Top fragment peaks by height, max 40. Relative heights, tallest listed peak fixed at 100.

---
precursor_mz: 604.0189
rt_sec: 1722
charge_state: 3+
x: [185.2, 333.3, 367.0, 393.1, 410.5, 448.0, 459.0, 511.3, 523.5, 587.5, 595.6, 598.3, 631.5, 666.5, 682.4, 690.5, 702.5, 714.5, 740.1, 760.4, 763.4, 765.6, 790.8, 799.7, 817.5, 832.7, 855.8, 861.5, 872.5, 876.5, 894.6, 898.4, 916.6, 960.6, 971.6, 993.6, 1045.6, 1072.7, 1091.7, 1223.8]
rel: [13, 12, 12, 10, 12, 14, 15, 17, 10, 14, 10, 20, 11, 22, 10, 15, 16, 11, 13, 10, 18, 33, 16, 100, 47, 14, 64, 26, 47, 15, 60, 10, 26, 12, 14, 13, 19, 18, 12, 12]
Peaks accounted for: a2 = 185.2, b8++ = 448.0, y9++ = 459.0, y10++ = 523.5, y6 = 587.5, p-H2O+++ = 598.3, b6 = 666.5, y7 = 702.5, b7 = 765.6, y15++ = 799.7, y8 = 817.5, b16++ = 832.7, y16++ = 855.8, b8 = 894.6, y9 = 916.6, b9 = 993.6, y10 = 1045.6, b10-NH3 = 1091.7, b11 = 1223.8
Sequence: VLSRPLVEVDDAKGLAK
Match confidence: secure, 99%
PTMs: none; Intensity explained: 62%; Bond coverage: 9 of 16; Precursor neutral mass: 1809.035 Da; Stretches of unproven order: S3-L6, A12-A16

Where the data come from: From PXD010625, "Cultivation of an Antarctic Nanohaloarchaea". Conditions of this sample: run type: fraction series; organism: Candidatus Nanohaloarchaeum antarcticus with Halorubrum lacusprofundi (enrichment co-culture); material: cells (whole cell protein extract); extract: SDS-PAGE gel slice, in-gel trypsin digest; fraction: gel slice 175-315 kDa. The proteins underwent trypsin digestion. Analysis was carried out on Orbitrap Fusion Lumos. MS2 resolution: low (0.5 m/z tolerance).